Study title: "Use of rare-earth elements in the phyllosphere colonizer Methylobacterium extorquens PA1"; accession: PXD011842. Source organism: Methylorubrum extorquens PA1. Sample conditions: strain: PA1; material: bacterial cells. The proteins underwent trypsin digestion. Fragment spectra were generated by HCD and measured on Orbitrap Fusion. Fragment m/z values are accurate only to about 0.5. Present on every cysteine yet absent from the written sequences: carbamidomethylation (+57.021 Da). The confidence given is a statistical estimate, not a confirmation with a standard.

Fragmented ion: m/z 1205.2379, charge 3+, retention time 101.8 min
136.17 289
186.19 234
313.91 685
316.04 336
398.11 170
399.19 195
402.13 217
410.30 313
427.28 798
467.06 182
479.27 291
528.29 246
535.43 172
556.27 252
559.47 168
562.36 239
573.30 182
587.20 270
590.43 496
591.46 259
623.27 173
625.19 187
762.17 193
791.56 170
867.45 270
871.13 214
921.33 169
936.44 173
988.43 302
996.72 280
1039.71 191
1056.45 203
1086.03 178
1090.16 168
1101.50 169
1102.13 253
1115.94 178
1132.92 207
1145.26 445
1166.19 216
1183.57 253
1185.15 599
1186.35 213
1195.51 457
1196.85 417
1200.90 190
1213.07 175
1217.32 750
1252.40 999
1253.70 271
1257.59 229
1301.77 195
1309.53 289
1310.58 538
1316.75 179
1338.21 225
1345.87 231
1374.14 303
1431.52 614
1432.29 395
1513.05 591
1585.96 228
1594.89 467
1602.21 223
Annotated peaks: Imm-Y (136.17), b2+ (186.19), a4+ (399.19), b4-NH3+ (410.30), b4+ (427.28), y5+ (559.47), a5+ (562.36), b5-NH3+ (573.30), b5+ (590.43), b5+ M+1 (591.46), b7+ (867.45), y17++ (996.72), b21++ (1200.90), y22++ (1252.40), y23++ (1309.53), y24++ (1374.14), y25++ (1431.52), y26++ (1513.05)
Suggested sequence: ANQLYYNEDAPELTDAEYDALRQELEAIEAR (prob. 90%)
Chemical formula: C156H237N41O58; Calculated monoisotopic mass: 3612.6856 Da; Backbone bonds with an ion: 10 of 30; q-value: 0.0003; Source protein: DNA ligase (ligA, A9VWA4); Residues: 32-62; Species: Methylorubrum extorquens; Order not fixed by the main ion series: A1-N2, Q3-L4, A10-T14, D15-L21, R22-E26, A27-R31